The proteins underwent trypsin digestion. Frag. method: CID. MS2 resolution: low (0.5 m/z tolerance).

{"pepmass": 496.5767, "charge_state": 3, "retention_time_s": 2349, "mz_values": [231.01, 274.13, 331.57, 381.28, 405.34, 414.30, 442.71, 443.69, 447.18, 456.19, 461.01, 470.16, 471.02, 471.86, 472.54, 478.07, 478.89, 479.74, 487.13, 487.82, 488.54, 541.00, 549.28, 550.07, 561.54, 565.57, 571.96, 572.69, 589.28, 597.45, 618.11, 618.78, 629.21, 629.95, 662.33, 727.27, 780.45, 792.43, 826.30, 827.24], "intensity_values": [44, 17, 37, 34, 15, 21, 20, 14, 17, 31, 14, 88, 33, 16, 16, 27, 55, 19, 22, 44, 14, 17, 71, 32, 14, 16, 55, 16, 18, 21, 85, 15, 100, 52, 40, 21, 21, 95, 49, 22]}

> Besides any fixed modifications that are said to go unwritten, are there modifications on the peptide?
Yes, record carbamidomethylation on C11.

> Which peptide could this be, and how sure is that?
DDDGKPVVLDC[Carbamidomethyl]VR
Probability correct: 0.99
Not ruled out: n/a

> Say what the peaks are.
b2 = 231.01, y2 = 274.13, y6++ = 381.28, b9++ = 470.16, y4 = 549.28, y10++ = 571.96, y11++ = 629.21, y5 = 662.33, b7 = 727.27, b8 = 826.30, b8 13C = 827.24

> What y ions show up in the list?
y2, y4, y5, y6, y10 and y11.